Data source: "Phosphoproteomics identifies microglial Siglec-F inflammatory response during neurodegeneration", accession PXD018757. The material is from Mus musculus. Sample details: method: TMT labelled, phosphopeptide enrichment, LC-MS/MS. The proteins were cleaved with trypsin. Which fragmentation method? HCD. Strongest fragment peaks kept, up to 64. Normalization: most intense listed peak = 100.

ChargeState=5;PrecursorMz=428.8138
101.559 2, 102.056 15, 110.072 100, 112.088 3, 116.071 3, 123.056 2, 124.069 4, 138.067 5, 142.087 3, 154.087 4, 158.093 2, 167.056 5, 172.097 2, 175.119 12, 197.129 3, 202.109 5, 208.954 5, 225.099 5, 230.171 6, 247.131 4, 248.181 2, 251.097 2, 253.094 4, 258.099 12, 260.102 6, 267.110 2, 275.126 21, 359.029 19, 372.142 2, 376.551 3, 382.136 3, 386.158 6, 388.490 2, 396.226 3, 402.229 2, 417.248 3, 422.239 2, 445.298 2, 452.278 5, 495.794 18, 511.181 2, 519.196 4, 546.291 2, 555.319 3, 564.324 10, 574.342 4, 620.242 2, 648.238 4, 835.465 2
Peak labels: 175.119 = y1+ +R, 417.248 = y3+ +IE, 546.291 = y4+ +E, 452.278 = y5++ +K[TMT6plex], 495.794 = y6++ +S, 564.324 = y7++ +H, 376.551 = y7+++, 422.239 = y8+++ +H, 275.126 = b2+ +HH, 138.067 = b2++, 519.196 = b4+ +ED, 260.102 = b4++, 648.238 = b5+ +E, 158.093 = y1-NH3+, 555.319 = y7-H2O++, 386.158 = b3-H2O+, 251.097 = b4-H2O++, 247.131 = a2+, 620.242 = a5+, 225.099 = int(HS), 253.094 = int(DH), 267.110 = int(HE), 382.136 = int(HED), 445.298 = int(SK[TMT6plex]), 511.181 = int(HEDE), 574.342 = int(SK[TMT6plex]E), 102.056 = E immonium, 110.072 = H immonium, 112.088 = R-NH3 immonium, 230.171 = whole tag
Peptide matches:
- HHEDEIDHHSK[TMT6plex]EIER (99%)
Mods: a TMT 6/10/11-plex tag on K11; Molecular formula: C87[13C]4H139N28[15N]O31; Monoisotopic mass: 2139.0296 Da; Share of listed intensity explained: 76%; Protein: ATPase inhibitor, mitochondrial (Atp5if1, O35143); Neutral mass: 2139.033 Da; Residues the ladder does not order: E3-D4, I6-D7, I13-E14